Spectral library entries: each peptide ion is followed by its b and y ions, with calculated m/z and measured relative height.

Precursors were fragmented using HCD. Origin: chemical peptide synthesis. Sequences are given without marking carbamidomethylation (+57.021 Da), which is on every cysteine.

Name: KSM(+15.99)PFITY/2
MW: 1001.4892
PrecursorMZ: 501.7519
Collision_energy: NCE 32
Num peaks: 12
182.081 100 y1
216.134 2 b2
283.129 71 y2
304.149 3 b5++
363.170 17 b3
411.215 9 b7++
460.222 6 b4
543.281 6 y4
607.291 35 b5
640.334 2 y5
720.375 42 b6
821.423 12 b7

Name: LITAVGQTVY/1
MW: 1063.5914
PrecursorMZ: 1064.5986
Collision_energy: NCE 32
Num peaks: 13
182.081 8 y1
227.175 42 b2
281.150 7 y2
328.223 53 b3
382.197 11 y3
399.260 100 b4
498.329 60 b5
510.256 3 y4
555.350 21 b6
666.346 7 y6
683.409 18 b7
784.456 21 b8
883.525 1 b9

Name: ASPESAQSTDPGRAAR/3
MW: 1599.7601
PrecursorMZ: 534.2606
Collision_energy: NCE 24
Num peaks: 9
159.076 20 b2
314.188 67 y6++
465.741 7 y9++
529.771 13 y10++
565.289 13 y11++
608.805 47 y12++
627.369 7 y6
673.326 20 y13++
721.853 100 y14++

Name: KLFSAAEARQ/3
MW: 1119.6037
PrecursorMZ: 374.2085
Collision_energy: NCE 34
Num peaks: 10
147.076 17 y1
242.186 4 b2
303.178 8 y2
374.215 100 y3
476.287 7 b4
503.257 46 y4
547.324 17 b5
574.294 20 y5
618.361 4 b6
645.331 2 y6

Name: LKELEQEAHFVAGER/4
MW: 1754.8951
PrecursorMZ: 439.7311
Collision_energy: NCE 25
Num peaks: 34
175.119 13 y1
181.095 1 y3++
216.614 6 y4++
242.186 13 b2
304.162 4 y2
307.181 14 b5++
339.682 4 y6++
360.189 1 b9+++
361.183 49 y3
371.211 4 b6++
371.229 17 b3
381.856 4 y10+++
408.212 37 y7++
409.212 6 b10+++
432.220 100 y4
435.732 20 b7++
443.730 49 y8++
484.313 14 b4
508.251 66 y9++
531.289 45 y5
539.780 24 b9++
548.278 95 y14+++
572.281 47 y10++
613.314 10 b10++
613.356 10 b5
636.802 10 y11++
662.848 5 b11++
678.357 41 y6
693.344 6 y12++
741.414 2 b6
757.865 5 y13++
815.416 6 y7
886.453 5 y8
941.494 2 b8